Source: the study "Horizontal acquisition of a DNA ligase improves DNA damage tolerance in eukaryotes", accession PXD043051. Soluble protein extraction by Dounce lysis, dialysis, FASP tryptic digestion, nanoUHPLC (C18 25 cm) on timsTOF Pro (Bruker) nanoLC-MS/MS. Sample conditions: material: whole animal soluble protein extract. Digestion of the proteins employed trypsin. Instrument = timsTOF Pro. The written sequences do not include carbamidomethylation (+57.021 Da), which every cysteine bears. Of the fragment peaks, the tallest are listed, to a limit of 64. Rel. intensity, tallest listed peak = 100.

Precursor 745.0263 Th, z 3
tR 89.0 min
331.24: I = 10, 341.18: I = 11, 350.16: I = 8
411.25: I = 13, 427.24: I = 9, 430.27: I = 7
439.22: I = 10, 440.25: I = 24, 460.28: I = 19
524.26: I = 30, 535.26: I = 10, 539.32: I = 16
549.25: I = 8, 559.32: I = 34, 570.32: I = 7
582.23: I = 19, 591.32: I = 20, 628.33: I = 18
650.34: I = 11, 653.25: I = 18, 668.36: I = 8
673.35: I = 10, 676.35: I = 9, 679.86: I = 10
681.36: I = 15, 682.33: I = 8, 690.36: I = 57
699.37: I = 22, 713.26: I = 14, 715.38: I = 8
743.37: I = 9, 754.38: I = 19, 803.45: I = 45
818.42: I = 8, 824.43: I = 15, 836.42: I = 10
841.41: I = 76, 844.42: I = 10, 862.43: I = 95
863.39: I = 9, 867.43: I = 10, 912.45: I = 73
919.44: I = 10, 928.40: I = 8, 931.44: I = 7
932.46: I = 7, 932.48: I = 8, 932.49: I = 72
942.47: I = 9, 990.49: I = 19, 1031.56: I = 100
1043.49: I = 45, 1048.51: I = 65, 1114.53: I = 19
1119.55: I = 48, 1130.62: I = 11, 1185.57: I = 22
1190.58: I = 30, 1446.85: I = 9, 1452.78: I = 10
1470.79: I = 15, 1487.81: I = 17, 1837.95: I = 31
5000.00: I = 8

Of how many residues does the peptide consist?
Peptide length = 20 residues.

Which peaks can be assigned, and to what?
331.24: y3, 341.18: b7-H2O(2+), 460.28: y4, 549.25: y10-NH3(2+), 591.32: y5, 628.33: b6, 681.36: b7-H2O, 699.37: b7, 754.38: y6, 841.41: y7, 844.42: b8-H2O, 862.43: b8, 912.45: y8, 1043.49: y9, 1048.51: b9, 1114.53: y10, 1119.55: b10, 1185.57: y11, 1190.58: b11

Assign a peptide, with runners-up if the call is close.
* ALDKEAAYWAAMASYMEAIK | confident, 99%

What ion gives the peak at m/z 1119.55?
m/z 1119.55 = b10; the first 10 residues (ALDKEAAYWA), charge 1+.

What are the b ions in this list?
b6, b7, b8, b9, b10 and b11.

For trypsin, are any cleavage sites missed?
After K4; 1 in total.